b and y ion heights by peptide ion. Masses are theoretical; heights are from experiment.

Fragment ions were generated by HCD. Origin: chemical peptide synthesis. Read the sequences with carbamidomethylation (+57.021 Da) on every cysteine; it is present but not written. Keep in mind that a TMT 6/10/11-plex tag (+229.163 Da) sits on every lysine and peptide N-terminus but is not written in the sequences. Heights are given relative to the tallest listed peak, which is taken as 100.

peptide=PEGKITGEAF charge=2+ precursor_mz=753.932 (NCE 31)
166.086 2 y1
237.123 2 y2
456.266 20 b2
492.318 22 b5^2+
513.287 2 b3
524.235 1 y5
542.842 24 b6^2+
571.353 12 b7^2+
635.874 100 b8^2+
671.393 68 b9^2+
870.545 2 b4
983.629 2 b5
994.577 1 y7
1051.599 9 y8
1180.641 2 y9

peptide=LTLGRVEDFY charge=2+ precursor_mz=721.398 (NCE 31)
182.081 3 y1
329.150 3 y2
343.254 8 b1
385.758 4 b5^2+
435.292 1 b6^2+
444.302 4 b2
499.813 10 b7^2+
557.327 100 b8^2+
614.407 1 b4
630.861 14 b9^2+
885.410 4 y7
998.494 3 y8
1099.542 15 y9

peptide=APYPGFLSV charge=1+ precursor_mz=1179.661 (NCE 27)
301.207 39 b1
398.260 7 b2
561.323 100 b3
619.345 93 y6
658.376 3 b4
715.398 11 b5
782.408 7 y7
862.466 36 b6
879.461 78 y8
975.550 43 b7
1062.582 19 b8

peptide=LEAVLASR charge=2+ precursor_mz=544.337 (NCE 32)
175.119 15 y1
262.151 1 y2
333.188 1 y3
343.254 13 b1
446.272 1 y4
472.297 5 b2
543.334 5 b3
545.341 100 y5
616.378 6 y6
642.402 15 b4
745.420 10 y7
755.486 11 b5
826.524 8 b6
913.556 6 b7

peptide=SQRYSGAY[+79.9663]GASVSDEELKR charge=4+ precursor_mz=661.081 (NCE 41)
175.119 63 y1
266.692 7 y2^2+
301.185 38 b3^2+
317.202 13 b1
323.234 25 y3^2+
382.716 9 b4^2+
387.755 28 y4^2+
426.232 11 b5^2+
445.261 10 b2
452.277 100 y5^2+
454.743 9 b6^2+
490.262 14 b7^2+
553.306 17 y7^2+
602.840 14 y8^2+
611.776 8 b8^2+
640.287 24 b9^2+
646.356 29 y9^2+
675.806 23 b10^2+
681.875 8 y10^2+
710.386 26 y11^2+
823.068 9 b18^3+
831.901 14 y12^2+
867.419 8 y13^2+
869.885 18 b14^2+
895.930 8 y14^2+
939.446 6 y15^2+
979.516 5 b7
1018.573 5 y6

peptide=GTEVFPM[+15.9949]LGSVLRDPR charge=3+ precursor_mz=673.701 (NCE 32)
175.119 6 y1
272.172 100 y2
517.282 2 b3
616.350 2 b4
763.419 4 b5
866.956 1 y15^2+
874.466 55 b14^2+

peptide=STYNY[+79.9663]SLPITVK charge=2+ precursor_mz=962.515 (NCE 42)
317.202 50 b1
376.276 100 y1
418.250 48 b2
475.344 34 y2
576.392 58 y3
581.313 28 b3
689.476 5 y4
695.356 48 b4
786.529 65 y5
899.613 7 y6
938.386 17 b5
986.645 5 y7
1025.418 22 b6
1138.502 15 b7
1235.555 2 b8

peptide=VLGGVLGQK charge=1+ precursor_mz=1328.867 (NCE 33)
329.239 43 b1
376.276 56 y1
442.323 38 b2
499.344 18 b3
504.334 31 y2
556.366 41 b4
561.356 100 y3
655.434 94 b5
674.440 87 y4
768.518 76 b6
773.508 16 y5
825.540 33 b7
830.530 27 y6
887.551 64 y7
953.598 52 b8
1000.635 90 y8

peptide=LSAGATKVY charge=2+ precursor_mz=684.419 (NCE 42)
182.081 27 y1
343.254 100 b1
430.286 91 b2
501.323 72 b3
544.347 50 b7^2+
558.345 86 b4
593.882 22 b8^2+
629.382 74 b5
638.407 46 y3
730.430 63 b6
739.455 46 y4
810.492 22 y5
867.514 57 y6
938.551 22 y7
1025.583 57 y8

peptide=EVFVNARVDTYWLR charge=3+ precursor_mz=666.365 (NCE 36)
175.119 100 y1
288.203 8 y2
359.213 21 b1
458.281 28 b2
474.282 7 y3
523.303 16 b7^2+
590.317 4 y9^2+
605.350 48 b3
630.351 63 b9^2+
637.346 10 y4
647.339 6 y10^2+
680.875 17 b10^2+
696.873 2 y11^2+
704.418 26 b4
738.393 50 y5
762.406 37 b11^2+
770.407 6 y12^2+
818.461 12 b5
819.941 14 y13^2+
853.420 20 y6
855.446 24 b12^2+
889.498 6 b6
911.988 12 b13^2+
952.489 17 y7

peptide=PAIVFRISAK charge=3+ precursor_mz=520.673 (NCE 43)
327.223 6 b1
376.276 59 y1
398.260 67 b2
402.269 5 y5^2+
447.313 44 y2
457.295 31 b6^2+
475.803 7 y6^2+
513.837 3 b7^2+
525.337 10 y7^2+
534.345 100 y3
557.353 4 b8^2+
581.879 9 y8^2+
592.871 4 b9^2+
610.413 74 b4
617.398 16 y9^2+
647.429 53 y4
757.481 13 b5
950.598 2 y6
1049.667 4 y7
1162.751 2 y8